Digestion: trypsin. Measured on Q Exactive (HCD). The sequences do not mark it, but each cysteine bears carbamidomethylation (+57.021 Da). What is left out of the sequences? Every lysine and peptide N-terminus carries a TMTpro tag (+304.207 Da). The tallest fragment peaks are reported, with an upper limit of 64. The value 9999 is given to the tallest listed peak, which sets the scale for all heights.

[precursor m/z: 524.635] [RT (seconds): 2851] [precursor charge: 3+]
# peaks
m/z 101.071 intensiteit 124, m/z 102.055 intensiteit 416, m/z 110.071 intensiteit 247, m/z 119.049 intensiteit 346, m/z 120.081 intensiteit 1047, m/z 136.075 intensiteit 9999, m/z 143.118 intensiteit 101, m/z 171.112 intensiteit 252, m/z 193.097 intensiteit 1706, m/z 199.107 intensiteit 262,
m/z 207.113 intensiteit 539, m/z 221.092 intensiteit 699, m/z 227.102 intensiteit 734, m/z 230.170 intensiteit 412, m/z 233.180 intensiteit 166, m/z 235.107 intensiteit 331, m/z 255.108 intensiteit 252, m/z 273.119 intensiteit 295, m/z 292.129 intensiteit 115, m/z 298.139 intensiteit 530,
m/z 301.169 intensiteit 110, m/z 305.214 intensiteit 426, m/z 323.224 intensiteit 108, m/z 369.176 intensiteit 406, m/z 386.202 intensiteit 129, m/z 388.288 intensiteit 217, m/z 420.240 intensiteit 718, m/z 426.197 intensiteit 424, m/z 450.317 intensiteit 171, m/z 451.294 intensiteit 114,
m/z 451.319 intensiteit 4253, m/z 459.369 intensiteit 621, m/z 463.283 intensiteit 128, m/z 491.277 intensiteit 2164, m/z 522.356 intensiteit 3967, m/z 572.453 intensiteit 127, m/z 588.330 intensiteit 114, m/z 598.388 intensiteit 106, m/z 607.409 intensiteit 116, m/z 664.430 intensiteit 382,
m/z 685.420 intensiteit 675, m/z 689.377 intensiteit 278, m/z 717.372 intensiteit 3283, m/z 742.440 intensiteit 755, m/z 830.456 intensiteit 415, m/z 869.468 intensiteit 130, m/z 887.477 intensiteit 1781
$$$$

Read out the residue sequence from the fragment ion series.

Since the precursor at m/z 524.635 has charge 3+, its neutral mass is 1570.883 Da.

y ions in order from the C-terminus, measured from water plus a proton (19.018):
y1 451.319: +432.301 = K(+304.21)
y2 522.356: +71.037 = A
y3 685.420: +163.064 = Y
y4 742.440: +57.020 = G
Whole peptide (MH+) minus the last y ion: 829.45 = an open gap

From a start of one proton (1.007), the b ions read from the N-terminal end:
b1 420.240: +419.233 = D with the terminal +304.21
b2 491.277: +71.037 = A
b3 588.330: +97.053 = P
b4 717.372: +129.042 = E
b5 830.456: +113.084 = L/I
b6 887.477: +57.021 = G
Gap between the last b ion and the whole peptide (MH+, less water): 666.40 = an open gap

DAPELGYAK, calculated mass 1570.885 Da, is the peptide that was matched. Telling L from I takes more than these masses.

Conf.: 99%
Labelled peaks: y1 451.319, y2 522.356, y3 685.420, y4 742.440, b1 420.240, b2 491.277, b3 588.330, b4 717.372, b5 830.456, b6 887.477, b6-H2O 869.468, a2 463.283, a4 689.377, int. LG-CO 143.118, int. LG 171.112, int. GY-CO 193.097, int. PE-CO 199.107, int. YA-CO 207.113, int. GY 221.092, int. PE 227.102, int. YA 235.107, int. GYA 292.129, int. APE 298.139, immonium E 102.055, immonium Y 136.075, whole tag 305.214